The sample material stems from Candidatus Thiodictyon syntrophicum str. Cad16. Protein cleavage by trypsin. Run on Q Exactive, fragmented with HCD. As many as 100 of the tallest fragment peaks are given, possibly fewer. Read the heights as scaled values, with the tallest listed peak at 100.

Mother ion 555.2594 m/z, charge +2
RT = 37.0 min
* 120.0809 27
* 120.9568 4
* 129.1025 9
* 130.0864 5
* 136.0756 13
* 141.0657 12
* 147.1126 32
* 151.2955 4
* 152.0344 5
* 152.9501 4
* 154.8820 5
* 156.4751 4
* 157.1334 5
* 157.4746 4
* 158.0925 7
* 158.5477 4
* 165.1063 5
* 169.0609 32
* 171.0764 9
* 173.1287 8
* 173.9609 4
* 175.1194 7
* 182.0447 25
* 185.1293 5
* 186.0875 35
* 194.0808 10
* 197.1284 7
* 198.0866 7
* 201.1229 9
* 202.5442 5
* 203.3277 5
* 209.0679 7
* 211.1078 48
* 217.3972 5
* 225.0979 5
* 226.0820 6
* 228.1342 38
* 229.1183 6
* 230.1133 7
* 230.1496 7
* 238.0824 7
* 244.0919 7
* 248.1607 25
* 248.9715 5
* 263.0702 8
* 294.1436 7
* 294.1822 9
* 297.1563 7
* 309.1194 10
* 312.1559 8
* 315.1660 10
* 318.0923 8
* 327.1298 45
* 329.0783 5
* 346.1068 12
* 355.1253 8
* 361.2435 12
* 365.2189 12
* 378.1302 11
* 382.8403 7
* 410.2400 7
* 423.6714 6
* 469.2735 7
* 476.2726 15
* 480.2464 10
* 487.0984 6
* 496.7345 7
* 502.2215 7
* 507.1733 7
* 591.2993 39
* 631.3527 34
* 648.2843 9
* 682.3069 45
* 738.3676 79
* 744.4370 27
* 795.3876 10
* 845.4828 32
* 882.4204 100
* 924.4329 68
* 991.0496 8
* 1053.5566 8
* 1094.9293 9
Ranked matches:
#1 ANGEFDDLTK [high, 99%]
Modifications: none
Elemental formula: C47H72N12O19
Calculated mass: 1108.5037 Da
Precursor mass error: +0.5 ppm
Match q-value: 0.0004
From protein: DUF485 domain-containing protein (THSYN_27865, A0A2K8UFU1)
Measured neutral mass: 1108.504 Da
Order not fixed by the main ion series: A1-N2, G3-E4
Annotation: 738.3676 is y6 | 924.4329 is y8 | 591.2993 is y5 | 186.0875 is b2 | 169.0609 is b2-NH3 | 147.1126 is y1 | 120.0809 is immonium F | 248.1607 is y2 | 476.2726 is y4 | 361.2435 is y3 | 378.1302 is int FDD | 129.1025 is y1-H2O | 355.1253 is b4-NH3 | 230.1496 is y2-H2O | 507.1733 is int EFDD | 158.0925 is a2 | 226.0820 is b3-NH3 | 225.0979 is b3-H2O | 130.0864 is y1-NH3